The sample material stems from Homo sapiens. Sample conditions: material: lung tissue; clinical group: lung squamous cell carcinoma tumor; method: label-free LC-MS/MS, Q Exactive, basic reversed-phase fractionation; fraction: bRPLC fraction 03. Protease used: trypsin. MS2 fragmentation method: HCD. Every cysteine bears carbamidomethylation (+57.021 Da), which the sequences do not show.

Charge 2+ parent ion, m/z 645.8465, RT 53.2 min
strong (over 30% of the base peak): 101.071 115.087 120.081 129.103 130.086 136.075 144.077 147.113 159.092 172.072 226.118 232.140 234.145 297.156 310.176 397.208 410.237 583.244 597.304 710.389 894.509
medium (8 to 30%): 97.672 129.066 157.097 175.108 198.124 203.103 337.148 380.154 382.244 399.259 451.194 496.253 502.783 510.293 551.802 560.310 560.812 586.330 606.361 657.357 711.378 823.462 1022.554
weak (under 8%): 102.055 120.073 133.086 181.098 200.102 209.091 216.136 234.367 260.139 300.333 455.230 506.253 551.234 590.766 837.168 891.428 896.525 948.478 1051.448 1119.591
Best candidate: [Carbamyl]-QPQAIITWYK (0.99)
Modified residues: carbamylation on the N-terminus
Formula: C61H91N15O16
Calculated mass: 1289.6768 Da
Precursor error: +1.3 ppm
Protein's organism: Homo sapiens
Order not fixed by the main ion series: none
Labelled peaks: [(226.118, "int(PQ)"), (297.156, "int(PQA)"), (172.072, "b1"), (144.077, "a1"), (136.075, "Y immonium"), (147.113, "y1"), (130.086, "y1-NH3"), (310.176, "y2"), (101.071, "Q immonium"), (597.304, "y4"), (129.103, "y1-H2O"), (894.509, "y7"), (410.237, "int(PQAI)"), (710.389, "y5"), (159.092, "W immonium"), (823.462, "y6"), (496.253, "y3"), (198.124, "int(PQ-CO)"), (560.812, "y9 2+ isotope"), (502.783, "y8-H2O 2+"), (380.154, "b3-NH3"), (451.194, "b4-NH3"), (551.802, "y9-NH3 2+"), (1022.554, "y8"), (560.310, "y9 2+"), (399.259, "int(AIIT)"), (200.102, "int(QA)")]